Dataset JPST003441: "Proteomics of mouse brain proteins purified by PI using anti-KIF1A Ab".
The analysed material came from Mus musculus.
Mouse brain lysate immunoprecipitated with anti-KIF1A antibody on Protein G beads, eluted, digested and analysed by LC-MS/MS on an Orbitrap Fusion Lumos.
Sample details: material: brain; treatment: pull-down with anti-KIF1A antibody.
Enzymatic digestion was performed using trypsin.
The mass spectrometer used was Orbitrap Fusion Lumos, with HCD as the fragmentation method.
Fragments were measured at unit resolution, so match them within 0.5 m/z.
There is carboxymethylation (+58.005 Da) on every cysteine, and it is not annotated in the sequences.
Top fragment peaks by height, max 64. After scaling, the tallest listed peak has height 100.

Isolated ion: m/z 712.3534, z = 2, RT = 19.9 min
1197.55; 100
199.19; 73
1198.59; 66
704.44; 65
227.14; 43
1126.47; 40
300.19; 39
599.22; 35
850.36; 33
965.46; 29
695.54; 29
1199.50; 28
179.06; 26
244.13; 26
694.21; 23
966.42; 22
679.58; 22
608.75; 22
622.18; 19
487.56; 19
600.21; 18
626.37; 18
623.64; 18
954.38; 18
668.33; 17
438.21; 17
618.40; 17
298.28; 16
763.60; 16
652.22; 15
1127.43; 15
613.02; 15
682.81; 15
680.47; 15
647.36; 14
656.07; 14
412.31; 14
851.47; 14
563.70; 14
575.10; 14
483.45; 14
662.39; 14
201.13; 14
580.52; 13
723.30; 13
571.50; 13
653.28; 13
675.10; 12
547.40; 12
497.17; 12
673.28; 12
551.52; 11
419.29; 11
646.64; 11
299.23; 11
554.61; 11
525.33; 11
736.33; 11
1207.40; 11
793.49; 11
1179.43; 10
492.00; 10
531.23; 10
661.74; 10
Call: IIACDGGGGALGHPK (firm, 99%)
Calculated mass: 1422.6925 Da; Error: -0.2 ppm; Backbone bonds with an ion: 8 of 14; From protein: NADH dehydrogenase [ubiquinone] iron-sulfur protein 6, mitochondrial (Ndufs6, P52503); Protein positions: 76-90; Protein's organism: Mus musculus; Neutral mass: 1422.692 Da; Residues the ladder does not order: G8-L11, G12-H13, P14-K15
Fragment assignments:
1197.55; 100 = y13
199.19; 73 = a2
1198.59; 66 = y13 isotope
704.44; 65 = ?
227.14; 43 = b2
1126.47; 40 = y12
300.19; 39 = ?
599.22; 35 = y13++
850.36; 33 = y10
965.46; 29 = y11
695.54; 29 = ?
1199.50; 28 = ?
179.06; 26 = ?
244.13; 26 = y2
694.21; 23 = ?
966.42; 22 = y11 isotope
679.58; 22 = ?
608.75; 22 = ?
622.18; 19 = ?
487.56; 19 = ?
600.21; 18 = ?
626.37; 18 = ?
623.64; 18 = ?
954.38; 18 = ?
668.33; 17 = ?
438.21; 17 = y4
618.40; 17 = ?
298.28; 16 = b3
763.60; 16 = ?
652.22; 15 = ?
1127.43; 15 = y12 isotope
613.02; 15 = ?
682.81; 15 = ?
680.47; 15 = ?
647.36; 14 = ?
656.07; 14 = ?
412.31; 14 = ?
851.47; 14 = y10 isotope
563.70; 14 = y12++
575.10; 14 = ?
483.45; 14 = y11++
662.39; 14 = ?
201.13; 14 = ?
580.52; 13 = ?
723.30; 13 = ?
571.50; 13 = ?
653.28; 13 = ?
675.10; 12 = ?
547.40; 12 = ?
497.17; 12 = ?
673.28; 12 = ?
551.52; 11 = ?
419.29; 11 = ?
646.64; 11 = ?
299.23; 11 = ?
554.61; 11 = ?
525.33; 11 = ?
736.33; 11 = y8
1207.40; 11 = ?
793.49; 11 = y9
1179.43; 10 = ?
492.00; 10 = ?
531.23; 10 = ?
661.74; 10 = ?